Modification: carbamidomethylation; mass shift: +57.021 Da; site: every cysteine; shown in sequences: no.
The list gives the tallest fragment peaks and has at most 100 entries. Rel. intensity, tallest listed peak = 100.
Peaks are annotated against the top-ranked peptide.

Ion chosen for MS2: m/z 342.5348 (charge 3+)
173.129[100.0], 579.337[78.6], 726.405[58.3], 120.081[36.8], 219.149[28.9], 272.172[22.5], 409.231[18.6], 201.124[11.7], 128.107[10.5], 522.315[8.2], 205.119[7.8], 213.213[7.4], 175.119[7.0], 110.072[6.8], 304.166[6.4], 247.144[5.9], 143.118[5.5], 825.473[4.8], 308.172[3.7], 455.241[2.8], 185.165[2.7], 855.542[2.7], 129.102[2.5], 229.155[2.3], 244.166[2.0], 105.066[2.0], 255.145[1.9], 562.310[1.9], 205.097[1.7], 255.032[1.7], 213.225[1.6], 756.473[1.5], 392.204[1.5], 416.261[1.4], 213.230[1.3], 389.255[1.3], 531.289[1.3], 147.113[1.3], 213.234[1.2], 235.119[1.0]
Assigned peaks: 175.119 is y(1), 272.172 is y(2), 409.231 is y(3), 205.119 is y(3)^2, 522.315 is y(4), 579.337 is y(5), 726.405 is y(6), 825.473 is y(7), 201.124 is b(2), 255.145 is y(2)-NH3, 392.204 is y(3)-NH3, 562.310 is y(5)-NH3, 173.129 is a(2), 205.097 is FG internal, 219.149 is VF-CO internal, 235.119 is HP internal, 247.144 is VF internal, 304.166 is VFG internal, 308.172 is GIH internal, 455.241 is FGIH internal, 110.072 is immonium H, 120.081 is immonium F
Peptide call: SIVFGIHPR, probability 0.99
Modifications: none
Monoisotopic mass: 1024.5818 Da
Mass error: +0.8 ppm
Share of listed intensity explained: 89%
Backbone bonds with an ion: 7 of 8
Measured neutral mass: 1024.583 Da

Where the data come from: Sample from Homo sapiens. Recorded for this sample: strain: HEK293; material: cell lysate pull-down (bound fraction); extract: nanotrap immunoprecipitation. For digestion, trypsin was used. MS used: Q Exactive HF. Peaks come from MaxQuant's processed lists, in which most multiply charged fragments are given as 1+.